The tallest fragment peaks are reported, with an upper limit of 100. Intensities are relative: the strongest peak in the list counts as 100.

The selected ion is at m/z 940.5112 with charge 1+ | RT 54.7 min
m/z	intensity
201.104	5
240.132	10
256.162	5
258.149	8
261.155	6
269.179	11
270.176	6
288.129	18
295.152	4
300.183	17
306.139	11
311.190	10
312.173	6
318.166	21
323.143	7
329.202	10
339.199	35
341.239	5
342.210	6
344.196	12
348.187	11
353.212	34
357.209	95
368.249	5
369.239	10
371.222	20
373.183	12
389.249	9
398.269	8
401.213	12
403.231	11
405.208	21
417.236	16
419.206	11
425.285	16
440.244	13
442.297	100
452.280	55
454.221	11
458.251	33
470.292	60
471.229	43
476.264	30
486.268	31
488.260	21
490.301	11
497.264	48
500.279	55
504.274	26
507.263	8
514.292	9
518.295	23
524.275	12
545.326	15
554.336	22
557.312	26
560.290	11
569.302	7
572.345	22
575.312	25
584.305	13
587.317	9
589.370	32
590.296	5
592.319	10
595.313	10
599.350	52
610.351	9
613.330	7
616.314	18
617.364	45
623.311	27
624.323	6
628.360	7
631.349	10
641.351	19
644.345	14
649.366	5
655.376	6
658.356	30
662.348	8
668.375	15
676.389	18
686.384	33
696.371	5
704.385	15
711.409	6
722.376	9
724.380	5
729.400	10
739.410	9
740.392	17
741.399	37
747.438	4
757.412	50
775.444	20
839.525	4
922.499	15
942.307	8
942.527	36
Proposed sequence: TVVGIFSAF, probability 99%
Molecular formula: C46H69N9O12
Mass error: -2.8 ppm
Intensity explained: 44%
Neutral mass: 939.504 Da
Order taken from the database: T1-V2
Fragment matches: 471.229 is y4, 584.305 is y5, 641.351 is y6, 740.392 is y7, 300.183 is b3, 357.209 is b4, 470.292 is b5, 617.364 is b6, 704.385 is b7, 775.444 is b8, 306.139 is y3-H2O, 623.311 is y6-H2O, 722.376 is y7-H2O, 339.199 is b4-H2O, 452.280 is b5-H2O, 599.350 is b6-H2O, 686.384 is b7-H2O, 757.412 is b8-H2O, 442.297 is a5, 589.370 is a6, 676.389 is a7, 747.438 is a8, 922.499 is p-H2O, 256.162 is internal VVG, 270.176 is internal VGI, 348.187 is internal IFS, 405.208 is internal GIFS, 624.323 is y6-H2O iso1

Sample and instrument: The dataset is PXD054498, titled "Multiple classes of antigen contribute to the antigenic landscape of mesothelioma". The origin of the sample is Homo sapiens. Experimental condition: material: pleural effusion cells; clinical group: epithelioid malignant pleural mesothelioma; extract: HLA class I peptides (W6/32 immunoprecipitation). Protease digestion: not performed. These spectra were measured on Bruker Daltonics timsTOF series.